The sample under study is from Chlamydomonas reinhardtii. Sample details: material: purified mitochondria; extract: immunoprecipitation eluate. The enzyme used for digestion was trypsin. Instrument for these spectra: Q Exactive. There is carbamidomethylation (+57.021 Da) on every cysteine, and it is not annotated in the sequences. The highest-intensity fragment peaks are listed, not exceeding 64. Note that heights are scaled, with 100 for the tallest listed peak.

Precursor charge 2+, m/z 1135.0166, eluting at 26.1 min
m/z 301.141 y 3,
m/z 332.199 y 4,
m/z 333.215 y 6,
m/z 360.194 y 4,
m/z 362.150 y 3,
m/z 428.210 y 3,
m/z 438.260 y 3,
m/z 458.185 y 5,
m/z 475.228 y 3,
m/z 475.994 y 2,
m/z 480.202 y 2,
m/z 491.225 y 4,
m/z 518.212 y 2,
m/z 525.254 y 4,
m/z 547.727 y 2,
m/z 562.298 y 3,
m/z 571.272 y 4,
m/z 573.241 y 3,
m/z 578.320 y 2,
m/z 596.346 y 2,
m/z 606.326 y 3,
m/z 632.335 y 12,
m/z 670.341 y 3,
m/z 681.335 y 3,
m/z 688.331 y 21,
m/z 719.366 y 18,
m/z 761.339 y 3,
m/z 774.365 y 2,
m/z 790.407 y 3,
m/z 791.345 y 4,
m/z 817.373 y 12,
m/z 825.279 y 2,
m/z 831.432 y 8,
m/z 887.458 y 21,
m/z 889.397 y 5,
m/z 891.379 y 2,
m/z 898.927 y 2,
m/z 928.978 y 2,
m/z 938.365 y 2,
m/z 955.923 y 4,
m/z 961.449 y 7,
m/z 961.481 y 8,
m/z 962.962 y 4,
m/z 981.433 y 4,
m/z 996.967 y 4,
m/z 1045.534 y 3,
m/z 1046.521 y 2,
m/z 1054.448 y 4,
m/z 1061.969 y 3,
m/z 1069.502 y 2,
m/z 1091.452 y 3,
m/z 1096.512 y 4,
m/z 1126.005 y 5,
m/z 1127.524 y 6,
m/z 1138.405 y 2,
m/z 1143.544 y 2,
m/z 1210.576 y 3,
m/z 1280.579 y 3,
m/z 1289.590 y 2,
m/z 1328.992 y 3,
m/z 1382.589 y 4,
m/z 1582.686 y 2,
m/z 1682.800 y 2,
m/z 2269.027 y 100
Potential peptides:
1. M(ox)LVDGGVEYEDGTPASASQQAK (prob. 90%)
Molecular formula: C94H149N25O38S | Error: -1.3 ppm | Share of listed intensity explained: 60% | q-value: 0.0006 | Protein: Cytochrome c1 (cyc1, Q9FQ96) | Protein positions: 236-257 | Protein's organism: Chlamydomonas reinhardtii | Precursor neutral mass: 2268.019 Da | Residues the ladder does not order: M1-V3, G5-V7, E10-D11, G12-T13, A17-K22
Peak annotations: {"y_6": 632.34, "y_7 +S": 719.37, "y_8 +A": 790.41, "y_9 +P": 887.46, "y_11 +GT": 1045.53, "y_13 +ED": 1289.59, "y_15++ +EY": 791.35, "b_3 +M(ox)LV": 360.19, "b_4 +D": 475.23, "b_7 +GGV": 688.33, "b_8 +E": 817.37, "b_13": 1382.59, "y_12-NH3": 1143.54, "y_18-NH3++": 889.40, "b_10-H2O": 1091.45, "a_3": 332.20, "prec-H2O++": 1126.01, "prec": 2269.03}